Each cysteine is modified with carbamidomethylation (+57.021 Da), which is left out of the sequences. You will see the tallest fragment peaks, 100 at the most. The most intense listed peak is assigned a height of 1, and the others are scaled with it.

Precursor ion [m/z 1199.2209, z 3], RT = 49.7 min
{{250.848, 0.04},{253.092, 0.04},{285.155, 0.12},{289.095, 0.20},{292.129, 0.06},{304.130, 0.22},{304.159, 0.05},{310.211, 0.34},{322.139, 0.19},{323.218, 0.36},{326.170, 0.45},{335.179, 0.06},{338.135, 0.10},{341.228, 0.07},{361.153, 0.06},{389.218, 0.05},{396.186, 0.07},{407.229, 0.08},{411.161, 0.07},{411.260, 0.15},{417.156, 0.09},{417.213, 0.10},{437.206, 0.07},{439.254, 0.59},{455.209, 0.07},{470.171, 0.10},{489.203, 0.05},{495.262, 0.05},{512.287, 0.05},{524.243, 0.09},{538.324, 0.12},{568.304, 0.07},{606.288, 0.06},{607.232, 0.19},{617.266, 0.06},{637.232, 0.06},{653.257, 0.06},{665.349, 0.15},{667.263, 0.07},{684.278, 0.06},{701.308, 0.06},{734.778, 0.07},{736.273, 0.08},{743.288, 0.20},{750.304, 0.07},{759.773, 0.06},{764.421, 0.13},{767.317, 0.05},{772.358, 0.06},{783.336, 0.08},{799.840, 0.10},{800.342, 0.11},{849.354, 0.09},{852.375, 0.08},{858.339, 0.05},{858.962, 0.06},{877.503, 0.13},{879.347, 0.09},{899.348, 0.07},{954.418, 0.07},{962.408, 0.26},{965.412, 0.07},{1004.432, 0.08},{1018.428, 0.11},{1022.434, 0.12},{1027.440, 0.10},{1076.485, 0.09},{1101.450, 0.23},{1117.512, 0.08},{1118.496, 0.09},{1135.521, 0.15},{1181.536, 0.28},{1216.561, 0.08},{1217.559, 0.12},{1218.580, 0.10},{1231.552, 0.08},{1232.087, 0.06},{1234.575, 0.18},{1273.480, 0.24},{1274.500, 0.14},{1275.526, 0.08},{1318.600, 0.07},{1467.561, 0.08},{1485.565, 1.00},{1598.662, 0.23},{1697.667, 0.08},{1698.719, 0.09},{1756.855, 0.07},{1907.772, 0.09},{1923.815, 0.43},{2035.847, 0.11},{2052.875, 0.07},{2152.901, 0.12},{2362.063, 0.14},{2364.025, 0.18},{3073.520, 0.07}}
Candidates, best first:
  YASICQQNGLVPIVEPEVLPDGDHDLEHCQY: 99%
Chemical formula: C156H235N41O53S2
Calculated monoisotopic mass: 3594.6395 Da
Explained intensity: 64%
Cleavages seen: 16 of 30
Order taken from the database: Y1-S3, I4-N8, P12-I13, P16-V18, P20-D21, G22-D23, H24-D25, C29-Y31
Identified fragments: 1485.565: y12; 439.254: PIVE internal; 326.170: VEP internal; 1923.815: y16; 310.211: LVP internal; 1181.536: y20++; 962.408: y16++; 1273.480: y10; 1101.450: y8; 1598.662: y13; 304.130: b3-H2O; 289.095: CQ internal; 743.288: y12++; 607.232: y4; 322.139: b3; 1234.575: b11; 665.349: PIVEPE internal; 1135.521: b10; 2362.063: y20; 1217.559: b11-NH3; 285.155: NGL internal; 1022.434: b9; 800.342: y13++ isotope; 2035.847: y17-NH3; 1018.428: y17-NH3++; 470.171: y3; 417.213: b4-H2O; 799.840: y13++; 417.156: CQQ internal; 1076.485: y18++; 1118.496: b10-NH3; 849.354: y6; 1216.561: b11-H2O; 1467.561: y12-H2O; 1004.432: b9-H2O; 1117.512: b10-H2O; 736.273: y5; 965.412: b8; 2052.875: y17; 734.778: y12-NH3++; 292.129: y2-H2O; 361.153: SIC internal; 253.092: DH internal

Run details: Sample conditions: genotype: wild type; material: liver. Peptides were generated by digestion with trypsin. Precursors were fragmented using HCD.